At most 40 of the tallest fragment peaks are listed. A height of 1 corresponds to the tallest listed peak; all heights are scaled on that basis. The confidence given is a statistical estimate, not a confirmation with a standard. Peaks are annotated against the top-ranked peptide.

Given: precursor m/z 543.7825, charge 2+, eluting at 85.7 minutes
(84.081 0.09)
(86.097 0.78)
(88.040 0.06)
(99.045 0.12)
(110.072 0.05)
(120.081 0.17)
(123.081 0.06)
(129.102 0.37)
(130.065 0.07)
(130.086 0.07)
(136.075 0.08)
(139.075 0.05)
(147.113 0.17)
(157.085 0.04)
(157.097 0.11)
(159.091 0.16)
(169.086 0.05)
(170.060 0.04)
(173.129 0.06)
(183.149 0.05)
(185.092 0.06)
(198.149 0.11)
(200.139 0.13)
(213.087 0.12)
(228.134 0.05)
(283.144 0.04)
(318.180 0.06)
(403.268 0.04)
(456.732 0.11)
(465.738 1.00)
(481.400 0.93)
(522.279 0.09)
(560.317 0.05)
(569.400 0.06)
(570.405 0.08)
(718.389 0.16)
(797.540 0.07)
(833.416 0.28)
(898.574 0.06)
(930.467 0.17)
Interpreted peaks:
- y1, 147.113
- y4, 560.317
- y6, 718.389
- y7, 833.416
- y8, 930.467
- y8^2, 465.738
- b1, 157.097
- y1-17, 130.086
- y8-18^2, 456.732
- a1, 129.102
- PD-28 internal, 185.092
- NL-28 internal, 200.139
- PD internal, 213.087
- NL internal, 228.134
- immonium K-17, 84.081
- immonium L/I, 86.097
- immonium D, 88.040
- immonium W, 159.091
Top candidate: (carb)-LPDGTWNLK, very high
Cleavages seen: 5 of 8
Protein match: Dual specificity tyrosine-phosphorylation-regulated kinase 1A (DYRK1A, Q13627)
Position in protein: 398-406
Taxon: Homo sapiens

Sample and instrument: Sample source (organism): Homo sapiens. Sample conditions: strain: U2OS; treatment: hydroxyurea; time: 24 h; extract: His10-SUMO-2 conjugate purification (denaturing). Protease used: trypsin. Fragmentation mode: HCD.